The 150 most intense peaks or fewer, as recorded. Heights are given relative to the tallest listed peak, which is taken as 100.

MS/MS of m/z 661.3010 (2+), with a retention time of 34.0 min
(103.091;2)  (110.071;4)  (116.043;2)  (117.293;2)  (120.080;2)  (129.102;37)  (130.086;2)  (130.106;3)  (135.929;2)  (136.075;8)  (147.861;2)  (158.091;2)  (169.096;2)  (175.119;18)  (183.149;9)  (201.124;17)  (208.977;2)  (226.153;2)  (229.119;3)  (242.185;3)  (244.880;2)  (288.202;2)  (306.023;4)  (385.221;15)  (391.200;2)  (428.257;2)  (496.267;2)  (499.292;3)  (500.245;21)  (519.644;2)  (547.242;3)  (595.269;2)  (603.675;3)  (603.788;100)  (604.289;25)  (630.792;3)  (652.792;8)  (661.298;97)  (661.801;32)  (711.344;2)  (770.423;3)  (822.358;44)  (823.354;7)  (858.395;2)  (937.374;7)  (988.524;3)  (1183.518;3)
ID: DIRDPNFC(+57.02)ER (confident)
Modified residues: carbamidomethylation on C8
Molecular formula: C54H84N18O19S
Cleavages seen: 7 of 9
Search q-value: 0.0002
Measured neutral mass: 1320.587 Da
Stretches of unproven order: P5-N6, C8-E9
Marked peaks:
603.788  y9 2+
661.298  precursor 2+
822.358  y6
661.801  precursor 2+ isotope
604.289  y9 2+ isotope
500.245  b4
175.119  y1
201.124  a2
385.221  b3
652.792  precursor-NH3 2+
937.374  y7
823.354  y6 isotope
229.119  b2
547.242  y8 2+
858.395  b7
711.344  b6
120.080  imm. F
595.269  y9-NH3 2+
158.091  y1-NH3

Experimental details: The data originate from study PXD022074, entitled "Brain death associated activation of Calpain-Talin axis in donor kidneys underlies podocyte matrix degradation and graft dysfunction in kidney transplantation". Sampled organism(s): Homo sapiens. Sample details: run type: fraction series; material: kidney cortex biopsy, pooled; fraction: gel slice 05. enzyme=trypsin. MS/MS acquired on Q Exactive HF.